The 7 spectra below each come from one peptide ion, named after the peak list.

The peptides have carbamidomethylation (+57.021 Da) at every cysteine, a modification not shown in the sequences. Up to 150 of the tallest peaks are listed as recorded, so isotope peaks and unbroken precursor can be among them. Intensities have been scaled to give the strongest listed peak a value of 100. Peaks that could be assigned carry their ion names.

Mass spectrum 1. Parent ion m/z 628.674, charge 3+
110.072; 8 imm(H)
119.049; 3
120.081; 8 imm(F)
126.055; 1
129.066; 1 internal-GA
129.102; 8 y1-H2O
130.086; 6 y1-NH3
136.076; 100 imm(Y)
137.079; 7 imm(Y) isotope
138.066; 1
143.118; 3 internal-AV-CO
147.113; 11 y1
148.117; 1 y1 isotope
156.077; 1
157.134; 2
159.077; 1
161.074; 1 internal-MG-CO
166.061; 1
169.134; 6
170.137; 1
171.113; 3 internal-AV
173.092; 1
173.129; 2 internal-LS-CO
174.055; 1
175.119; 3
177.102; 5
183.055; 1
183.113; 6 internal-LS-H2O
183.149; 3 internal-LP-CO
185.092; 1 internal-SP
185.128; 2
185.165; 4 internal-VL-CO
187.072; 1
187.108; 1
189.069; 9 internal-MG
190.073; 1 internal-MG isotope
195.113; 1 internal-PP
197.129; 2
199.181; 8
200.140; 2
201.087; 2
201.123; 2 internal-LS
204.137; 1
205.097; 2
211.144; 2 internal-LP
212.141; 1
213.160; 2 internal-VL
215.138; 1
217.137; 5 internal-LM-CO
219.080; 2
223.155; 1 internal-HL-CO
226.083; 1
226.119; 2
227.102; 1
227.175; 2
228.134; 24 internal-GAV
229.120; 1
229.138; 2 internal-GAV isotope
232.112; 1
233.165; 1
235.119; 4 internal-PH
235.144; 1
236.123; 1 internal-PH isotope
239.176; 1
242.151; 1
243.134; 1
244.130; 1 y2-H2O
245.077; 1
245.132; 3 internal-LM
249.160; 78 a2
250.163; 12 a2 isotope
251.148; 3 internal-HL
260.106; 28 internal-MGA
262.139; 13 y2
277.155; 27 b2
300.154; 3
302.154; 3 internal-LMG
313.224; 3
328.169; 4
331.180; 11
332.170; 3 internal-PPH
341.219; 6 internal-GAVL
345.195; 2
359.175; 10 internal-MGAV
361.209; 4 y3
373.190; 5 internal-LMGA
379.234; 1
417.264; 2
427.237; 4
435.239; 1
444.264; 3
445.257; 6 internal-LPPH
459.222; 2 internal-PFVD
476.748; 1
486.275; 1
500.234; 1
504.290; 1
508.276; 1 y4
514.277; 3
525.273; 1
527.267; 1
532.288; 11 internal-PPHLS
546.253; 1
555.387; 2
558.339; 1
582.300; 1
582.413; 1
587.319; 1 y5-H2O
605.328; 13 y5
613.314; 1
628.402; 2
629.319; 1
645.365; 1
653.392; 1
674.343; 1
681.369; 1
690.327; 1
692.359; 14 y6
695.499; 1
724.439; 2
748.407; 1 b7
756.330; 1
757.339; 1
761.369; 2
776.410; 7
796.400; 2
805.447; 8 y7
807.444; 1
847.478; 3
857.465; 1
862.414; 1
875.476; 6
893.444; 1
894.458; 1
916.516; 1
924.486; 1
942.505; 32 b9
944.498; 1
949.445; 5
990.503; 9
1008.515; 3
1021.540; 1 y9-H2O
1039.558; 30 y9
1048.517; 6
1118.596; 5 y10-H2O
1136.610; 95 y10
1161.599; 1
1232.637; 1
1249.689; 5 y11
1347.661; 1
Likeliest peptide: YLMGAVLPPHLSPFVDK
P(correct): 0.99
Other contenders: none
Chemical formula: C90H138N20O22S | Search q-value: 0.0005 | Order not shown by the fragments: Y1-L2, M3-V6

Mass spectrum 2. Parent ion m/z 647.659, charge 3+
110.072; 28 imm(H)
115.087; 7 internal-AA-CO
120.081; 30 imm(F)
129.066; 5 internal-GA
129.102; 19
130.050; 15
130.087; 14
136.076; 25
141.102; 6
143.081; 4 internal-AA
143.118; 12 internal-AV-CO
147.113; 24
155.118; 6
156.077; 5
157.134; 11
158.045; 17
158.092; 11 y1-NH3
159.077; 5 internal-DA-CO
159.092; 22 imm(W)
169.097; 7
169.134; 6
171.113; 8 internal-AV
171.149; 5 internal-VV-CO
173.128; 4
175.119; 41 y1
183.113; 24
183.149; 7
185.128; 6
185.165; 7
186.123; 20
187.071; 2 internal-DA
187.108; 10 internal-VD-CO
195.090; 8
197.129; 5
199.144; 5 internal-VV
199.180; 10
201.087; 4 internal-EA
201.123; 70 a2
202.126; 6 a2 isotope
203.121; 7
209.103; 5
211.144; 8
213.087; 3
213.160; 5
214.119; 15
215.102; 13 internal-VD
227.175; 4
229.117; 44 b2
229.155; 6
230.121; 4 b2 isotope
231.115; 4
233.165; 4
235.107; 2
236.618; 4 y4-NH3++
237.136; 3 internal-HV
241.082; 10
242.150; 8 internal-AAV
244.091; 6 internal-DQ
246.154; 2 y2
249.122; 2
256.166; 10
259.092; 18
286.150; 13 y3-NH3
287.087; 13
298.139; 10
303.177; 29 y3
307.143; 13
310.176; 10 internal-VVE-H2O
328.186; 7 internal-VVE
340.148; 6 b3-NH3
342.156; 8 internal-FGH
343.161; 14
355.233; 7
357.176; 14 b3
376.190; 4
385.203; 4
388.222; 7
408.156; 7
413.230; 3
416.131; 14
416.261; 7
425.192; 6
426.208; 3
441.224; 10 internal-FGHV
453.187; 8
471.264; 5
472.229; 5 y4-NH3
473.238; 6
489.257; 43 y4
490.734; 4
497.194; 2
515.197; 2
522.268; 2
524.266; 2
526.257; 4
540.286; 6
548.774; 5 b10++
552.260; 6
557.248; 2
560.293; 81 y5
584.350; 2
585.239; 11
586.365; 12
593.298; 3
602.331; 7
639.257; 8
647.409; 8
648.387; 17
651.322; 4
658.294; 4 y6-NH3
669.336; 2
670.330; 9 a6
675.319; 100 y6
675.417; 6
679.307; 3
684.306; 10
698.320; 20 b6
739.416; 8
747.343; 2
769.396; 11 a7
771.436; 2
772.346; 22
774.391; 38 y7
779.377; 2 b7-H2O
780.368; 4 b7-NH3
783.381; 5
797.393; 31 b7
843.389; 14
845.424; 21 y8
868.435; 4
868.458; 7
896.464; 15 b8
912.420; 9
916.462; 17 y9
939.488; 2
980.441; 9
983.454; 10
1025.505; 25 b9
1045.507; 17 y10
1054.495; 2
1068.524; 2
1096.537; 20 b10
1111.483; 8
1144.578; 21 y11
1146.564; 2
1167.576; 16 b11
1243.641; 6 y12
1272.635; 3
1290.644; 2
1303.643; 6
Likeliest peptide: LDQFGHVVEAAVDAWGAR
P(correct): 0.99
Other contenders: none
Chemical formula: C87H129N25O26 | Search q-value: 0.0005 | Order not shown by the fragments: L1-D2, F4-H6

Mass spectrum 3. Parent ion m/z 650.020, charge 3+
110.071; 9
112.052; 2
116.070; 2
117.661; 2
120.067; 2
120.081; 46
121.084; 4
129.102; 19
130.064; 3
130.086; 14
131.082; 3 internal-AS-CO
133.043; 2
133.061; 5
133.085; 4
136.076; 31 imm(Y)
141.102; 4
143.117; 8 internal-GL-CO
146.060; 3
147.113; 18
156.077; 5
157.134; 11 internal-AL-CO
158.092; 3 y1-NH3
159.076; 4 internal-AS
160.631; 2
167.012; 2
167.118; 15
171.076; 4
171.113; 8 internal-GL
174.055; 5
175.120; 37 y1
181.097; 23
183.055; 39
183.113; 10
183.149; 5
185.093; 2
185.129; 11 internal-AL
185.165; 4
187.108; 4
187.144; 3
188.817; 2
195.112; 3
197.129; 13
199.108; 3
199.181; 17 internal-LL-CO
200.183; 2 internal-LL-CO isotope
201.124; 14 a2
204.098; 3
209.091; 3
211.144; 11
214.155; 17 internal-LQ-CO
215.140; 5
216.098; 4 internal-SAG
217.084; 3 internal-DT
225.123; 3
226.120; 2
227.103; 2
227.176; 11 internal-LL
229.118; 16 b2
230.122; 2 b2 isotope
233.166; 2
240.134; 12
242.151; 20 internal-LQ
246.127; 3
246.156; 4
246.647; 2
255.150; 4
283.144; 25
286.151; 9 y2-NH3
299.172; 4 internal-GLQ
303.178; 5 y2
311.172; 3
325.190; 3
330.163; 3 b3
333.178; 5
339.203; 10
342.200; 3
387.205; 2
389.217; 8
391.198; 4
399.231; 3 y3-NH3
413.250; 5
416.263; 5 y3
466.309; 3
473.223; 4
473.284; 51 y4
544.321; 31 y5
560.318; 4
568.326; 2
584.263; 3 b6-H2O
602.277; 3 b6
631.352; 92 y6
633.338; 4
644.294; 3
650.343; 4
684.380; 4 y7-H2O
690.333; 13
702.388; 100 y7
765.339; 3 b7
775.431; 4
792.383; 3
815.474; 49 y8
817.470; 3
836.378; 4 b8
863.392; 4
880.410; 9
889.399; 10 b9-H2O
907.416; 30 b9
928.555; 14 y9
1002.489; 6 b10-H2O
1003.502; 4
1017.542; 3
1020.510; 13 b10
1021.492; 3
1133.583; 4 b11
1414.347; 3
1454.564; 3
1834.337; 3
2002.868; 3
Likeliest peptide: LDTSGQYAALLLASAGLQR
P(correct): 0.99
Other contenders: none
Chemical formula: C85H142N24O28 | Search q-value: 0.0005 | Order not shown by the fragments: L1-D2, S4-Q6

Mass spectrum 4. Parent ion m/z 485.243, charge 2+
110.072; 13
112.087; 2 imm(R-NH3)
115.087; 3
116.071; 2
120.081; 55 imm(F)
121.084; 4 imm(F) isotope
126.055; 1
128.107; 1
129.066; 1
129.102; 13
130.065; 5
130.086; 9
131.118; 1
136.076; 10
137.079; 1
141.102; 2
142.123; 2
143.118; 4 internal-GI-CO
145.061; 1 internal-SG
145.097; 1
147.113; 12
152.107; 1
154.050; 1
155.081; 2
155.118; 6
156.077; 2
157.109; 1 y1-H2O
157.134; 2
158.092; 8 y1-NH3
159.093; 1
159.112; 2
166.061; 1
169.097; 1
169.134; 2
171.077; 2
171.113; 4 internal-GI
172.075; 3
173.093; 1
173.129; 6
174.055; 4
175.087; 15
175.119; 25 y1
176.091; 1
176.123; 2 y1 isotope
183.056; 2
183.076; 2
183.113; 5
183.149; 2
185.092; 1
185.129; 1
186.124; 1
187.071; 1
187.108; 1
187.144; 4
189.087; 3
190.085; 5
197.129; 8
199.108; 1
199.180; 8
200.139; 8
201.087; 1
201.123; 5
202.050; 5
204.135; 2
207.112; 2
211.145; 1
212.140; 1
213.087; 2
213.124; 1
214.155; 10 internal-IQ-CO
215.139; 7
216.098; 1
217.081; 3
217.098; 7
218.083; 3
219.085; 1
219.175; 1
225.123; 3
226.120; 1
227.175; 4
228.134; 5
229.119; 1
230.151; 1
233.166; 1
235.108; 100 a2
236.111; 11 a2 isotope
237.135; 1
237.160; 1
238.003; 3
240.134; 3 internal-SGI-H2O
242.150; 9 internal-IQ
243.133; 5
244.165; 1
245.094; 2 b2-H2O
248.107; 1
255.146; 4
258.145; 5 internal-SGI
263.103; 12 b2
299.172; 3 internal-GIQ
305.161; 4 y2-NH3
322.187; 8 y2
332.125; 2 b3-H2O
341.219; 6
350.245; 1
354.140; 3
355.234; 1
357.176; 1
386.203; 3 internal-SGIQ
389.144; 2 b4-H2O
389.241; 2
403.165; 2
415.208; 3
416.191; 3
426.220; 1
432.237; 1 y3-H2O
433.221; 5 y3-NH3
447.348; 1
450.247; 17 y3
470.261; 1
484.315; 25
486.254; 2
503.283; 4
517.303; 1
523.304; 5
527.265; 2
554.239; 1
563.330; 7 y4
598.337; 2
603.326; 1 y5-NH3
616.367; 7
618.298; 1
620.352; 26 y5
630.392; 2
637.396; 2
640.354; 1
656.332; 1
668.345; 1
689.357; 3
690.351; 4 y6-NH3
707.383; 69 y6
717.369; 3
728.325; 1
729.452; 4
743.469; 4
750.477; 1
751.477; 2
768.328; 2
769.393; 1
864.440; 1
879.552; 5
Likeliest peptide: DFSGIQFR
P(correct): 0.99
Other contenders: none
Chemical formula: C44H64N12O13 | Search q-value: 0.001 | Order not shown by the fragments: D1-F2

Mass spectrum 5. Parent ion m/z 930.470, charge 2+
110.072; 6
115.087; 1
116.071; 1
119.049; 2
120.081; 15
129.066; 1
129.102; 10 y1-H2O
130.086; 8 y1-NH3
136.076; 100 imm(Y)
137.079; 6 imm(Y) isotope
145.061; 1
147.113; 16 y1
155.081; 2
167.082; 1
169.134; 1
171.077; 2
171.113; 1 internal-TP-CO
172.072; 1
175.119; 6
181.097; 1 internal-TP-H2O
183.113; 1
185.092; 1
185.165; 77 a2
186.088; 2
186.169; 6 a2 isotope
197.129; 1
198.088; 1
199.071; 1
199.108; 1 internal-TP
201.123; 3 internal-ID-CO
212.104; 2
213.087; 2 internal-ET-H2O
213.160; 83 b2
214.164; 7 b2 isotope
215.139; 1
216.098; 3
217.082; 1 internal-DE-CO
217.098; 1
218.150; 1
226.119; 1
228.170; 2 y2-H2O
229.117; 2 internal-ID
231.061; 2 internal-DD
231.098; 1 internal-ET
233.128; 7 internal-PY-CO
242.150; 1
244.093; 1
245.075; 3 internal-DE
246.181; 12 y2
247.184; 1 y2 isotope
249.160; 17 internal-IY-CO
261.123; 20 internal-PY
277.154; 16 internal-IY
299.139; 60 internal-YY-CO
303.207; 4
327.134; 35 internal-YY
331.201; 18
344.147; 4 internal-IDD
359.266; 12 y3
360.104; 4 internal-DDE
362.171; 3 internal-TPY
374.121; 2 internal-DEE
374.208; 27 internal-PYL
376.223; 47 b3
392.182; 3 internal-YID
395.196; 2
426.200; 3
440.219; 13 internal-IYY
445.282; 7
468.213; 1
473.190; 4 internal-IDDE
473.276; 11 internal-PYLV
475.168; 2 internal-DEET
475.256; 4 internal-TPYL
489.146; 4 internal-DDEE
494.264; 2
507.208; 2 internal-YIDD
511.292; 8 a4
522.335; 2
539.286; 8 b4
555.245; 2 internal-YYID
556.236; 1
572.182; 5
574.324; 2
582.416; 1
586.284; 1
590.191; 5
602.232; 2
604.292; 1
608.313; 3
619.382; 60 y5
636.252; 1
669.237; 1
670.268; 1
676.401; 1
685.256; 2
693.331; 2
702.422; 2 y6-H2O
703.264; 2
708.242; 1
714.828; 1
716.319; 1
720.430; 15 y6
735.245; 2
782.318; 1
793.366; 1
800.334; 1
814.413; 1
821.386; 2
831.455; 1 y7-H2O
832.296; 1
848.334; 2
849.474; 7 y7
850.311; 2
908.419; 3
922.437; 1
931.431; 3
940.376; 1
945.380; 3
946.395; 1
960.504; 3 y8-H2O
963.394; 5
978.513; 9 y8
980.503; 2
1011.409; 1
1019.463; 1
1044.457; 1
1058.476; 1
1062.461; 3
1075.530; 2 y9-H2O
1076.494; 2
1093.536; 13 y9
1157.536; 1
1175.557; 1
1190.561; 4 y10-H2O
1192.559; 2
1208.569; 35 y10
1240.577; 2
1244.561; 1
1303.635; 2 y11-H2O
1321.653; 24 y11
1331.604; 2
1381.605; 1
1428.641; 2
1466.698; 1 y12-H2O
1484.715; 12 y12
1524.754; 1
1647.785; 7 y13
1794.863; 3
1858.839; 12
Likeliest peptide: VIYYIDDEETPYLVK
P(correct): 0.99
Other contenders: none
Chemical formula: C88H130N16O28 | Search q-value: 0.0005 | Order not shown by the fragments: V1-I2, P11-Y12

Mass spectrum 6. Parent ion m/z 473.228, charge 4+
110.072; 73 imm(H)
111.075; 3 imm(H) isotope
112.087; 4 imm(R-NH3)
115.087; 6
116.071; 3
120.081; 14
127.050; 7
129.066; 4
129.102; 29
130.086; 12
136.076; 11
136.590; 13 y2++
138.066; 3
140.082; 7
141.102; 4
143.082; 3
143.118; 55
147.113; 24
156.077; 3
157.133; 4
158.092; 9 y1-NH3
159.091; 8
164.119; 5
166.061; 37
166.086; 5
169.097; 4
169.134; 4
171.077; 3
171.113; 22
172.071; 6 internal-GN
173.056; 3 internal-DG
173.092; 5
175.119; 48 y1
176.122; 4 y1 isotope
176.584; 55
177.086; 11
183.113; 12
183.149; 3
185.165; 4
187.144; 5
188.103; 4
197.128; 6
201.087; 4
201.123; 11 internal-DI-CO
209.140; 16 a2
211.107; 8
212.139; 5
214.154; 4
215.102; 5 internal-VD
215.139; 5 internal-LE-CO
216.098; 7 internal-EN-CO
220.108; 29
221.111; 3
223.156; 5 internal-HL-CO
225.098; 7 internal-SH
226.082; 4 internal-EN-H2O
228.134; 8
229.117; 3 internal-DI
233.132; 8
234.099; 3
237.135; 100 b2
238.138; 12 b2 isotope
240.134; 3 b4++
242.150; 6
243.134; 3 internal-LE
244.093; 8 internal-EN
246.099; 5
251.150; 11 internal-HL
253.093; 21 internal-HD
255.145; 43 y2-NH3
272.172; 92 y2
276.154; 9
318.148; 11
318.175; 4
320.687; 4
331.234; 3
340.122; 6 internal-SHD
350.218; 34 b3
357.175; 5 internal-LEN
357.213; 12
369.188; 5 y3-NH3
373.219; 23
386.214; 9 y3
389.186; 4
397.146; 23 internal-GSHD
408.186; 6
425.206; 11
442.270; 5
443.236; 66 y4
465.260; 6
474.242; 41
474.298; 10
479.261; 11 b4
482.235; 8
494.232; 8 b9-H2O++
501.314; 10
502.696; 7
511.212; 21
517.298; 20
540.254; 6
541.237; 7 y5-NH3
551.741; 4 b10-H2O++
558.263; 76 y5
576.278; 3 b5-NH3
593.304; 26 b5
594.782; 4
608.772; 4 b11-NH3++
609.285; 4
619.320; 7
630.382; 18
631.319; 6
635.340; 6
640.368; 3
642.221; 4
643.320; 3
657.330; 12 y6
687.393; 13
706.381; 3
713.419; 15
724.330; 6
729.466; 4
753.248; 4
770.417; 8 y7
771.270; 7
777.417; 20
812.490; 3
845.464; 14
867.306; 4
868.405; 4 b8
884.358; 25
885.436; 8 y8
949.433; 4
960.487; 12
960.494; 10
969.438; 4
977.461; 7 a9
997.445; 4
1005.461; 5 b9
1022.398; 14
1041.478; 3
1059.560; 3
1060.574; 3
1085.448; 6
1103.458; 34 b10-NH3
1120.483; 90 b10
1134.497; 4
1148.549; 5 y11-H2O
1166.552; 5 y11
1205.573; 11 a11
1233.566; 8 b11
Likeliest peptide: VHLENMGSHDIVDGNPR
P(correct): 0.99
Other contenders: none
Chemical formula: C78H124N26O27S | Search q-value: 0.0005 | Order not shown by the fragments: V1-H2, G7-S8

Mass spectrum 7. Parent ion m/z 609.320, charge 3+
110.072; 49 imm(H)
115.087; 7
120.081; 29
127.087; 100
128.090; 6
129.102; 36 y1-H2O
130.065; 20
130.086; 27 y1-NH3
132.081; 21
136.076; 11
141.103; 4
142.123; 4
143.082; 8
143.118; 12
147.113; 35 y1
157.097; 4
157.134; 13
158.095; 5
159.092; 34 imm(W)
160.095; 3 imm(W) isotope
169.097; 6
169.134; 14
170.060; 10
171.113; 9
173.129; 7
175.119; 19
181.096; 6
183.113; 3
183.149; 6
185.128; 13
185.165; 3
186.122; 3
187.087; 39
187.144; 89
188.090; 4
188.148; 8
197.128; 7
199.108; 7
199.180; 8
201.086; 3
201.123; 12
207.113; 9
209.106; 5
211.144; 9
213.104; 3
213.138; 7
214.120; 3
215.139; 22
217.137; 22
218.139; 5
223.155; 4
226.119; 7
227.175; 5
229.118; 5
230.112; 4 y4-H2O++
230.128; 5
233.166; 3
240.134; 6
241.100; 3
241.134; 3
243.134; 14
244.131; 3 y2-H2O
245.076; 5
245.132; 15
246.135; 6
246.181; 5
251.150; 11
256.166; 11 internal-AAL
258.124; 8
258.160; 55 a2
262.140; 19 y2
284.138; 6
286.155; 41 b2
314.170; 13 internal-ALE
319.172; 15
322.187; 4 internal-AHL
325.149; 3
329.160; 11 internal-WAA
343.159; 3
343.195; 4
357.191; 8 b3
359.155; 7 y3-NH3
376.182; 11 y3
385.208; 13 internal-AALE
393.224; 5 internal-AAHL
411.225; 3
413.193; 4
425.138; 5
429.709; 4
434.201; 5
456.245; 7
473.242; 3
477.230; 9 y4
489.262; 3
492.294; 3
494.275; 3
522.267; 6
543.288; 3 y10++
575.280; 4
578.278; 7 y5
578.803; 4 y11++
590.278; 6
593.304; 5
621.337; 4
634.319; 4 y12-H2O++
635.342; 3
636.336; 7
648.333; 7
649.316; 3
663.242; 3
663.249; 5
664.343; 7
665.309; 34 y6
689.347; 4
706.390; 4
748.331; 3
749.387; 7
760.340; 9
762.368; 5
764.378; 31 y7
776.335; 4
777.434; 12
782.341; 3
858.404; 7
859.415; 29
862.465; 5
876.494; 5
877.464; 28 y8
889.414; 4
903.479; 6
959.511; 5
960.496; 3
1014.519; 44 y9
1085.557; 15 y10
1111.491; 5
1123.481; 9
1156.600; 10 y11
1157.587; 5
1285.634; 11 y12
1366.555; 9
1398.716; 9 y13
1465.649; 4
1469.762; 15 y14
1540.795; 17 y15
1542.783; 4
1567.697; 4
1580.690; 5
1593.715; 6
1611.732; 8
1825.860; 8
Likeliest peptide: VWAALEAAHLVSTTNDK
P(correct): 0.99
Other contenders: none
Chemical formula: C81H128N22O26 | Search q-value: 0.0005 | Order not shown by the fragments: V1-W2

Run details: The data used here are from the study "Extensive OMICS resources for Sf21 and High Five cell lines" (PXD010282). Species listed for the study: Spodoptera frugiperda and Trichoplusia ni. Digest: trypsin. These are deconvoluted peaks, so an ion of higher charge, the precursor included, can appear at its 1+ m/z.